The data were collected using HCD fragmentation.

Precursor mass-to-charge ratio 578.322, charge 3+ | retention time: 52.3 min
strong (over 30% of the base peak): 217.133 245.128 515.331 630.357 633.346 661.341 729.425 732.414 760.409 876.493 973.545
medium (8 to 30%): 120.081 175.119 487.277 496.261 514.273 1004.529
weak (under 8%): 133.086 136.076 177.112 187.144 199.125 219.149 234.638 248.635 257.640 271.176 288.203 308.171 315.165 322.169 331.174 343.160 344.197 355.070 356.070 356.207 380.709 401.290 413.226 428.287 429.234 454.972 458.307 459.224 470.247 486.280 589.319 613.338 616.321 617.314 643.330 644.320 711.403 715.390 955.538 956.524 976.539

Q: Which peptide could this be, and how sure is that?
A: RAQGTFVPFVDGGILR (confidence 99%)

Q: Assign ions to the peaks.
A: 175.119 -> y1 +R, 288.203 -> y2 +L, 401.290 -> y3 +I, 458.307 -> y4 +G, 515.331 -> y5 +G, 630.357 -> y6 +D, 729.425 -> y7 +V, 876.493 -> y8 +F, 973.545 -> y9 +P, 487.277 -> y9++, 356.207 -> b3 +RAQ, 413.226 -> b4 +G, 514.273 -> b5 +T, 257.640 -> b5++, 661.341 -> b6 +F, 331.174 -> b6++, 760.409 -> b7 +V, 380.709 -> b7++, 429.234 -> b8++ +P, 1004.529 -> b9 +F, 271.176 -> y2-NH3, 955.538 -> y9-H2O, 956.524 -> y9-NH3, 496.261 -> b5-H2O, 248.635 -> b5-H2O++, 643.330 -> b6-H2O, 644.320 -> b6-NH3, 322.169 -> b6-H2O++, 486.280 -> a5, 633.346 -> a6, 732.414 -> a7, 976.539 -> a9, 217.133 -> int. PF-CO, 245.128 -> int. PF, 343.160 -> int. DGGI, 344.197 -> int. FVP, 459.224 -> int. PFVD, 120.081 -> imm F